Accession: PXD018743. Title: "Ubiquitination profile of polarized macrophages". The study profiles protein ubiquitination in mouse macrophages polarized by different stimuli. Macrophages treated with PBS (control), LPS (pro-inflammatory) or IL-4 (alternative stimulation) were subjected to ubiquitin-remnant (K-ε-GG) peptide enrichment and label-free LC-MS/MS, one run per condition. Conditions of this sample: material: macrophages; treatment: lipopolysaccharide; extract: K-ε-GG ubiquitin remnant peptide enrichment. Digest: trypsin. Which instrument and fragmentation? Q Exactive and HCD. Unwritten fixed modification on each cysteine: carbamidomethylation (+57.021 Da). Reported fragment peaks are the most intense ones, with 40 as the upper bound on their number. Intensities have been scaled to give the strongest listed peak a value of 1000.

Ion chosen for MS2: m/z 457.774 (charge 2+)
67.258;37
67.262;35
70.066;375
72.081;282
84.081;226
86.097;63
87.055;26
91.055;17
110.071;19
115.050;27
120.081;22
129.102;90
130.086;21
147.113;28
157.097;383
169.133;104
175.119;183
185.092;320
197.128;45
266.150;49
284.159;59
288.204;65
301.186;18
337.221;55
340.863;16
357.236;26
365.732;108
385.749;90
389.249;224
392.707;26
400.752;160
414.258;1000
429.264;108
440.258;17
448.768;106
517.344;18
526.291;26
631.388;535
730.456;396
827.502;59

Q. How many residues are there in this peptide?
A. 7 residues in total.

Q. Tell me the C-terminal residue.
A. Arginine, R.

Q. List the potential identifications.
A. SPVK[+114.0429]TIR 0.99

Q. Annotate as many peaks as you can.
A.
414.26: y6 2+
631.39: y4
730.46: y5
157.10: a2
70.07: immonium P
185.09: b2
72.08: immonium V
389.25: y3
175.12: y1
365.73: y5 2+
448.77: prec-H2O 2+
169.13: internal PV-CO
288.20: y2
86.10: immonium L/I
284.16: b3
827.50: y6
266.15: b3-H2O
197.13: internal PV
526.29: b4

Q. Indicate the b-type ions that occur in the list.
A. b2, b3 and b4.